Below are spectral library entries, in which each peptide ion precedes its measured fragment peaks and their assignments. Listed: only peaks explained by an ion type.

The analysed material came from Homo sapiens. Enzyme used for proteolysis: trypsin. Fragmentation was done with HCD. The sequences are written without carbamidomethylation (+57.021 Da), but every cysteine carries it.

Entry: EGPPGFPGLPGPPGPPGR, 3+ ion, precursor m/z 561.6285
120.081  314 imm. F; 127.087  174 int GP-CO; 155.082  595 int GP; 175.119  149 y(1); 252.134  109 int GPP; 266.114  93 b(3)-H2O; 268.166  89 int PGL; 309.156  58 int GPPG
339.193  131 y(7)^2; 399.204  89 int PPGF; 420.189  241 b(5)-H2O; 426.246  130 y(4); 456.222  57 int PGFPG; 483.269  198 y(5); 567.256  74 b(6)-H2O; 580.321  999 y(6)
585.269  120 b(6); 677.372  187 y(7); 721.334  54 b(8)-H2O; 734.395  309 y(8); 739.341  166 b(8); 831.447  609 y(9); 852.417  107 b(9)
Estimated confidence: very high